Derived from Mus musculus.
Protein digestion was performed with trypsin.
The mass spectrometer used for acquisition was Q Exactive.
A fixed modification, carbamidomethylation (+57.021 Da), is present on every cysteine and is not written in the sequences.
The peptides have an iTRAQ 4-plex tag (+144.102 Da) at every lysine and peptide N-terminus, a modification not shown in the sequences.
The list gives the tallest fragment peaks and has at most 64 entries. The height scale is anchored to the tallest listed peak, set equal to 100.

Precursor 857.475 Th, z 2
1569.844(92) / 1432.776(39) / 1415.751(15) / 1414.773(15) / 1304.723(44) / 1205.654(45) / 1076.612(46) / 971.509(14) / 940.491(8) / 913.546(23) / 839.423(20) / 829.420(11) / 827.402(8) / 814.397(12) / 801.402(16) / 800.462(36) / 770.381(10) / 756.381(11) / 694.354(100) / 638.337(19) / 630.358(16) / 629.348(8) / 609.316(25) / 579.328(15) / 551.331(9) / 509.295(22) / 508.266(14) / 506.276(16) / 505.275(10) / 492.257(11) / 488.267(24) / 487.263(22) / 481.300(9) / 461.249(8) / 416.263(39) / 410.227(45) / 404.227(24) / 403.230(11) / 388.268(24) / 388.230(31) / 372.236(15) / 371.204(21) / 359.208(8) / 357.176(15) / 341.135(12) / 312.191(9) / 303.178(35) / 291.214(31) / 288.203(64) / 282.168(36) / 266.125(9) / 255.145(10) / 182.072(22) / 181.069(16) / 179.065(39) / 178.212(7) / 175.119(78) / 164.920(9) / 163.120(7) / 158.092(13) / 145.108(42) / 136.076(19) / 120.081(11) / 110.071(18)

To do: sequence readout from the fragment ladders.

The uncharged mass of the precursor at m/z 857.475 (2+) is 1712.935 Da.

We read the y series from the C-terminus, starting from water plus a proton (19.018):
y1 175.119: +156.101 = R
y3 388.230: +213.111 = a gap that may be G + R, or N + V (this step gives no order)
y5 630.358: +242.128 = a gap that may be E + L/I (this step gives no order)
y7 800.462: +170.104 = a gap that may be A + V, or G + L/I (this step gives no order)
y8 913.546: +113.084 = L/I
y9 1076.612: +163.066 = Y
y10 1205.654: +129.042 = E
y11 1304.723: +99.069 = V
y12 1432.776: +128.053 = Q
Intact peptide (MH+) less the final y ion: 281.17 = H with the terminal +144.10

The b series goes from the N-terminus, and its starting value is a proton (1.007):
b1 282.168: +281.161 = H with the terminal +144.10
b2 410.227: +128.059 = Q
b3 509.295: +99.068 = V
b4 638.337: +129.042 = E
b5 801.402: +163.065 = Y
b7 971.509: +170.107 = a gap that may be A + V, or G + L/I (this step gives no order)

Across the two ladders, b 971.509 to the complement of y 800.462: 57.02 = G
Across the two ladders, b 971.509 to the complement of y 630.358: 113.08 = L/I

Combined: HQVEYLGL(242.128 Da)(213.111 Da)R. These steps give only the mass of each gap. I and L are not distinguished.

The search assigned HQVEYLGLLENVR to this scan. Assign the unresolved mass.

Gap 242.128 -> LE (242.127)
Gap 213.111 -> NV (213.111)
Calculated mass 1712.933 Da; observed 1712.935 Da.

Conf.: 99%
Annotation: {"y1": 175.119, "y3": 388.230, "y5": 630.358, "y7": 800.462, "y8": 913.546, "y9": 1076.612, "y10": 1205.654, "y11": 1304.723, "y12": 1432.776, "b1": 282.168, "b2": 410.227, "b3": 509.295, "b4": 638.337, "b5": 801.402, "b7": 971.509, "y1-NH3": 158.092, "y3-NH3": 371.204, "y12-H2O": 1414.773, "y12-NH3": 1415.751, "a3": 481.300, "internal QVE": 357.176, "imm H": 110.071, "imm Y": 136.076, "intact tag": 145.108}